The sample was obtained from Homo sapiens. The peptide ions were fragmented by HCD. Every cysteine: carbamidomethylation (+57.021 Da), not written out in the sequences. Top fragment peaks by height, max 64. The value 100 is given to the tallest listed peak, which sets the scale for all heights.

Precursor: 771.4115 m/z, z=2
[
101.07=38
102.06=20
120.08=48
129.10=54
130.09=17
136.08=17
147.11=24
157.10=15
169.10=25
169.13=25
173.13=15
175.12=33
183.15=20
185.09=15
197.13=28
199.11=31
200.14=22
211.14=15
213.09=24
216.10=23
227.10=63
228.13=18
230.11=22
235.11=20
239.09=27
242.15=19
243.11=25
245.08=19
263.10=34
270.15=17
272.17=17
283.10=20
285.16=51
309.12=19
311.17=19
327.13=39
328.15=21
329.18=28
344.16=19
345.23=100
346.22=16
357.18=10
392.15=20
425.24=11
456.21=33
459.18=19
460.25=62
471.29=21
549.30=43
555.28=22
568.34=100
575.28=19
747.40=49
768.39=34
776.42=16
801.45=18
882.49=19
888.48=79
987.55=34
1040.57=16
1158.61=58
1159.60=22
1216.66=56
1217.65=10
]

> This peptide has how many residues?
14 residues long.

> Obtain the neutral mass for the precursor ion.
1540.808 Da, calculated as (m/z − 1.00728) × 2.

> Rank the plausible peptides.
VPETQVSLLDN(+0.98)GLR
P(correct): 0.99
Close rivals: none

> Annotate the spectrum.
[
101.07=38 imm. Q
102.06=20 imm. E
120.08=48 none
129.10=54 none
130.09=17 none
136.08=17 none
147.11=24 none
157.10=15 none
169.10=25 none
169.13=25 a2
173.13=15 none
175.12=33 y1
183.15=20 none
185.09=15 none
197.13=28 b2
199.11=31 none
200.14=22 none
211.14=15 none
213.09=24 none
216.10=23 none
227.10=63 none
228.13=18 none
230.11=22 none
235.11=20 none
239.09=27 none
242.15=19 none
243.11=25 none
245.08=19 none
263.10=34 none
270.15=17 none
272.17=17 none
283.10=20 none
285.16=51 none
309.12=19 none
311.17=19 internal TQV-H2O
327.13=39 none
328.15=21 internal PET
329.18=28 internal TQV
344.16=19 none
345.23=100 y3
346.22=16 none
357.18=10 none
392.15=20 none
425.24=11 none
456.21=33 internal PETQ
459.18=19 none
460.25=62 y4
471.29=21 none
549.30=43 y10-H2O++
555.28=22 b5
568.34=100 none
575.28=19 y5
747.40=49 none
768.39=34 none
776.42=16 none
801.45=18 y7
882.49=19 none
888.48=79 y8
987.55=34 y9
1040.57=16 none
1158.61=58 none
1159.60=22 none
1216.66=56 y11
1217.65=10 none
]

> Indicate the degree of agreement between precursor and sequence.
Calculated m/z 771.4121 implies an error of -0.8 ppm.

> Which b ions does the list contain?
b2 and b5.

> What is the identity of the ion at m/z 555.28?
The annotation at m/z 555.28 is b5, which stands for the first 5 residues (VPETQ), charge 1+.

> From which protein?
Cytochrome b-c1 complex subunit 1, mitochondrial (UQCRC1, P31930), residues 45 to 58.